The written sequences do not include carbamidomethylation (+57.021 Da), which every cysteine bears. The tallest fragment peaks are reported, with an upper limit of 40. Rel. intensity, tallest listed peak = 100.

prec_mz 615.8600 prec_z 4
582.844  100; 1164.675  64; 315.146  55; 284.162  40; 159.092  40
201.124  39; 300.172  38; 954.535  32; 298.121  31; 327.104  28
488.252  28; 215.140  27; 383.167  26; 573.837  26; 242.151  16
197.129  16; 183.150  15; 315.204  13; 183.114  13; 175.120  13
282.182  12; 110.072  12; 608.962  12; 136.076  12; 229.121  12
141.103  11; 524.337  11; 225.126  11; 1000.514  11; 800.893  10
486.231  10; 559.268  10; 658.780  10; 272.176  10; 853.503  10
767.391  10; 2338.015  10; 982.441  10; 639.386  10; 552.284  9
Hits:
1) LWVGTGNGVVISIPLTETVVLHR, 90%
Modified residues: none
Molecular formula: C113H186N30O31
Calculated mass: 2459.3900 Da
Mass error: +8.5 ppm
Bond coverage: 8 of 22
Source protein: C-Jun-amino-terminal kinase-interacting protein 3 (MAPK8IP3, Q9UPT6)
Explained peaks:
110.072  H immonium
159.092  W immonium
175.120  y1
183.114  internal-IS-H2O
197.129  internal-LT-H2O
201.124  internal-IS
215.140  internal-LT
242.151  y6^3
272.176  a2
300.172  b2
524.337  y4
573.837  y10-H2O^2
582.844  y10^2
639.386  y11^2
767.391  b8-H2O
853.503  y7
954.535  y8
1164.675  y10

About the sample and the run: Biological source: Homo sapiens. The enzyme used for digestion was trypsin. Which fragmentation method? HCD.